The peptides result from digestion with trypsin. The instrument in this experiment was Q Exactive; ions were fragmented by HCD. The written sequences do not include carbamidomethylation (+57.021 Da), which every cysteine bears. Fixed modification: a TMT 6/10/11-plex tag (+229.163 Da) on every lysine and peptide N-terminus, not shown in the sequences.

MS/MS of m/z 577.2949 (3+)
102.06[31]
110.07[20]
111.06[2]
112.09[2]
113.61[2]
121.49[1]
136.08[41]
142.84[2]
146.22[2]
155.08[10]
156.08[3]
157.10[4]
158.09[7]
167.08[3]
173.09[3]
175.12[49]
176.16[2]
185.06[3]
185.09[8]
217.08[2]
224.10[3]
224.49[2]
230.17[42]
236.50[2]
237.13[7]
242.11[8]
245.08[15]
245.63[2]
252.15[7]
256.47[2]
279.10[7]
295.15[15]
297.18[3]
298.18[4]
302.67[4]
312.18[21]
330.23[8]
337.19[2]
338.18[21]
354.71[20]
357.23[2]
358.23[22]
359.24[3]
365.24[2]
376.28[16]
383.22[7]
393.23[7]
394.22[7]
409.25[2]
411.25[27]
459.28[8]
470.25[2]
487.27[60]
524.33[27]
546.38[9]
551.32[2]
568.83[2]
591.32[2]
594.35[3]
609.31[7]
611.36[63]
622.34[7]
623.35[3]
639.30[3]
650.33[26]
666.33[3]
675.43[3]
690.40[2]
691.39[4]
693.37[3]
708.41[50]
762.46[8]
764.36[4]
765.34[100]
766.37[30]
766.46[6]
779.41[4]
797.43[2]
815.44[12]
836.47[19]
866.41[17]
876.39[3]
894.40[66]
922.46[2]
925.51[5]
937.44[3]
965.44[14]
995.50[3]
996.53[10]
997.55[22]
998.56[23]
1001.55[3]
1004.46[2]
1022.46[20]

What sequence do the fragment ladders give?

The precursor at m/z 577.2949 with charge 3+ has a neutral mass of 1728.863 Da.

Series: y; read from: C-terminus; start: water plus a proton (19.018):
y1 175.12: +156.10 = R
y2 312.18: +137.06 = H
y3 411.25: +99.07 = V
y4 524.33: +113.08 = L/I
y5 611.36: +87.03 = S
y6 708.41: +97.05 = P
y ion 836.47: +128.06 = a mass that would fit Q, or A + G
Delta (MH+ - last y): 893.40 = a stretch that the mass alone does not identify

The b-ion series, read from the N-terminus, with a start of 1.007 (one proton):
b1 358.23: +357.22 = Q with the terminal +229.16
b2 487.27: +129.04 = E
b3 650.33: +163.06 = Y
b5 894.40: +244.07 = a mass that would fit D + E, or M(+15.99) + P
b6 965.44: +71.04 = A
b7 1022.46: +57.02 = G

These steps get as far as QEY{244.07}AGPSLVHR, leaving the gaps open. Mass does not tell L from I, so L stands for either.

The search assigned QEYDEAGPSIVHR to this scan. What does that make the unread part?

Gap 244.07 -> DE (244.070)
Whole peptide: calculated 1728.863 Da, measured 1728.863.

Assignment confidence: 0.99
Explained peaks: b5 = 894.40, y5 = 611.36, b2 = 487.27, y6 = 708.41, y1 = 175.12, intact tag = 230.17, imm Y = 136.08, imm E = 102.06, y3 = 411.25, y4 = 524.33, b3 = 650.33, b1 = 358.23, y2 = 312.18, y6(2+) = 354.71, imm H = 110.07, b7 = 1022.46, y8 = 836.47, a5 = 866.41, y2-NH3 = 295.15, int. DE = 245.08, b6 = 965.44, int. GP = 155.08, int. GPS = 242.11, a2 = 459.28, a1 = 330.23, int. PS = 185.09, int. VH = 237.13, a3 = 622.34, y3-H2O = 393.23, y1-NH3 = 158.09, int. YD = 279.10, y3-NH3 = 394.22, y7(2+) = 383.22, int. PS-CO = 157.10, int. PSI = 298.18, y6-NH3 = 691.39, a6 = 937.44, int. PS-H2O = 167.08, b5-H2O = 876.39, y5-H2O(2+) = 297.18, int. GPS-H2O = 224.10, b7-H2O = 1004.46, int. DE-CO = 217.08, y6-H2O = 690.40, b2-NH3 = 470.25, imm R-NH3 = 112.09